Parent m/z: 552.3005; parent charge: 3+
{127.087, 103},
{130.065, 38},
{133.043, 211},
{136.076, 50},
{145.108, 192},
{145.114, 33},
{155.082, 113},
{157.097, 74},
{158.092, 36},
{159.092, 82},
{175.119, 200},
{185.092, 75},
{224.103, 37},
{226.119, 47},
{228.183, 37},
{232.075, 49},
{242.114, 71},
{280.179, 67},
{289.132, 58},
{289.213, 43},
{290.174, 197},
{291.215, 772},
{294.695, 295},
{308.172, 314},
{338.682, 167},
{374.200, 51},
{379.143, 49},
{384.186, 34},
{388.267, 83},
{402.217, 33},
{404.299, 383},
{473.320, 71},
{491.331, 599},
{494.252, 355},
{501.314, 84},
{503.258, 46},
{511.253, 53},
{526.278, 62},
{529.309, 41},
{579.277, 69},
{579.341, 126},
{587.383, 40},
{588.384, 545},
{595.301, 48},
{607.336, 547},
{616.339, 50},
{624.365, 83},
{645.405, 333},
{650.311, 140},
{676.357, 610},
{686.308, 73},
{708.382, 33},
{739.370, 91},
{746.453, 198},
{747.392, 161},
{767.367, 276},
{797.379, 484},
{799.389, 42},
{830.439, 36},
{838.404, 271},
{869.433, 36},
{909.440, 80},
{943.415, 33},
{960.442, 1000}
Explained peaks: y1 = 291.215, y2 = 404.299, y3 = 491.331, y4 = 588.384, y4²⁺ = 294.695, y5 = 645.405, y6 = 746.453, b1 = 308.172, b2 = 494.252, b3 = 607.336, b4 = 767.367, b5 = 838.404, b6 = 909.440, y3-H2O = 473.320, a1 = 280.179, a3 = 579.341, a4 = 739.370, GP-CO internal = 127.087, GP internal = 155.082, PS-CO internal = 157.097, PS internal = 185.092, GPS-H2O internal = 224.103, C[Carbamidomethyl]A internal = 232.075, GPS internal = 242.114, imm. C(cam) = 133.043, imm. Y = 136.076, imm. W = 159.092, intact tag = 145.108
Candidate sequences:
* [iTRAQ4plex]-YWLC[Carbamidomethyl]AATGPSIK[iTRAQ4plex] (near certain, 99%)
Modifications: an iTRAQ 4-plex tag on the N-terminus, carbamidomethylation on C4 and an iTRAQ 4-plex tag on K12; Molecular formula: C71[13C]6H119N17[15N]2O19S; Mass error: +0.3 ppm; Intensity explained: 60%; Bonds covered: 11 of 11; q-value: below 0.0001; Organism: Mus musculus; Measured neutral mass: 1653.880 Da; Residues whose order the peaks leave open: none

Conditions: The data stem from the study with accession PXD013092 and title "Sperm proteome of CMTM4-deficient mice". Derived from Mus musculus. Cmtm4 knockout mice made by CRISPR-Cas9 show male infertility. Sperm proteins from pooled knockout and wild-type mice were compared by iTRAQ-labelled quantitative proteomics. Recorded for this sample: material: sperm; itraq mix: Cmtm4 knockout and wild type. The sample was digested using trypsin. The data come from Q Exactive.